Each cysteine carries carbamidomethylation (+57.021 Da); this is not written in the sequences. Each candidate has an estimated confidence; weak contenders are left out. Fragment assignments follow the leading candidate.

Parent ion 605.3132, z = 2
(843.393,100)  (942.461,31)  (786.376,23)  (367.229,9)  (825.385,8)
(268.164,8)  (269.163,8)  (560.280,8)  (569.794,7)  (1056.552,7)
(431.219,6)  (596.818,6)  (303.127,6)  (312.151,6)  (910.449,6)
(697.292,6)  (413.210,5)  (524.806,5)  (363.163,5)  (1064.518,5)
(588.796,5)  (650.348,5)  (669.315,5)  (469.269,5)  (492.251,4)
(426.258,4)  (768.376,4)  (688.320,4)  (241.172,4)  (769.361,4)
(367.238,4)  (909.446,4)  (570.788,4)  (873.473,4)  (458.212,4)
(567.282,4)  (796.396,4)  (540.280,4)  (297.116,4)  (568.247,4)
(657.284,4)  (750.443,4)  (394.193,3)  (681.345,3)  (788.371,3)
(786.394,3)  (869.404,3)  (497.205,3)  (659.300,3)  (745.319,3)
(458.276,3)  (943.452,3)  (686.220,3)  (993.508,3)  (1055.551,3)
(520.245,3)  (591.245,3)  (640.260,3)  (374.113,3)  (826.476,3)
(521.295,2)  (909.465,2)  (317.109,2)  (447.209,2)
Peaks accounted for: 413.210 = y(3) | 560.280 = y(4) | 786.376 = y(6) | 843.393 = y(7) | 942.461 = y(8) | 1055.551 = y(9) | 268.164 = b(3) | 367.229 = b(4) | 650.348 = b(7) | 825.385 = y(7)-H2O
Best hit: (+26.02)-AGLVGPEFHEK [weak, 55%]; else other [weak, 45%]
Precursor neutral mass: 1208.612 Da

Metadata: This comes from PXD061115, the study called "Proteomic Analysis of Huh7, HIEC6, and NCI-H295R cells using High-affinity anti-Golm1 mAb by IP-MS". The biological source of the sample is Homo sapiens. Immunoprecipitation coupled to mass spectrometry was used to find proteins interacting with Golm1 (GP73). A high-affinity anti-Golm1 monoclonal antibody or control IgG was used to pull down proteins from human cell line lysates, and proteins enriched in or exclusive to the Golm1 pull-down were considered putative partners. Recorded for this sample: strain: HIEC-6; treatment: anti-Golm1 (GP73) antibody pull-down; extract: immunoprecipitation. Cleavage enzyme: trypsin. The data come from Bruker Daltonics timsTOF series.